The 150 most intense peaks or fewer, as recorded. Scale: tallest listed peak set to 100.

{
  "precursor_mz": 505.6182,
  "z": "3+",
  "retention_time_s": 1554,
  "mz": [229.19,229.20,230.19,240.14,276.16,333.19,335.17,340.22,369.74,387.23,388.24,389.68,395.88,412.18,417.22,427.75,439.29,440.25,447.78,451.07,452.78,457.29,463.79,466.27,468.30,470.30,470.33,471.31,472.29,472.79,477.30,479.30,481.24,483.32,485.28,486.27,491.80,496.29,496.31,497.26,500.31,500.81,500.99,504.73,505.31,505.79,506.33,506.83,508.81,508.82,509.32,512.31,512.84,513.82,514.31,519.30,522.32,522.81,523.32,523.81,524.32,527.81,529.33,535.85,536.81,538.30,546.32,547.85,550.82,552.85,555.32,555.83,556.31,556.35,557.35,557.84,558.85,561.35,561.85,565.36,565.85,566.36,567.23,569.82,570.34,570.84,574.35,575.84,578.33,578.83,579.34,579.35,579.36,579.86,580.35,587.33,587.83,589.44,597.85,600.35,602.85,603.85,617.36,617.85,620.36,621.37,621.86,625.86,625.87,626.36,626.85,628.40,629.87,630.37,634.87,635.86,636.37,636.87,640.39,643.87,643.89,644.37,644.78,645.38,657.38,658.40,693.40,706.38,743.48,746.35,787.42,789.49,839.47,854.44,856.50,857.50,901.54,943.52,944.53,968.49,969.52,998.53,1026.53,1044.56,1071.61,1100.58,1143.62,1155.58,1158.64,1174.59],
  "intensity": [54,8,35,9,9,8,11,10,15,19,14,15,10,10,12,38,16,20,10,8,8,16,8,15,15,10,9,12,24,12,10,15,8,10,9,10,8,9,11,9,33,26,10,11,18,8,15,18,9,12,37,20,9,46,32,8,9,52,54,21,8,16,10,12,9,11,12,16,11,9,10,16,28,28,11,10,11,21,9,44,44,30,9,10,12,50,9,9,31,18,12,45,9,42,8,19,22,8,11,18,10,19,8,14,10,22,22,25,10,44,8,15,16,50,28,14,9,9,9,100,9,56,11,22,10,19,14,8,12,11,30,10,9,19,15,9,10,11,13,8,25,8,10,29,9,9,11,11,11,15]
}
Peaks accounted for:
- y2 +PL, 229.19
- y4 +IE, 471.31
- b4, 387.23
- b5 +I, 500.31
- b6 +K, 628.40
- b7 +D, 743.48
- b8 +L, 856.50
- b9 +S, 943.52
- b10 +T, 1044.56
- b10^2, 522.81
- b11^2 +I, 579.35
- b12^2 +E, 643.87
- b10-H2O^2, 513.82
- b9^2 or a5, 472.29
- b8 isotope, 857.50
Ranking: {"SGNKIKDLSTIEPL": "likely", "SGNKLKDISTLEPL": "long shot"}
Observed mass: 1513.833 Da

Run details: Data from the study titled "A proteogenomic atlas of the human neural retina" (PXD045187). Origin (species): Homo sapiens. Proteins were cut into peptides with chymotrypsin. The instrument used was timsTOF Pro 2. The fragment scans are low resolution (about ±0.5 m/z).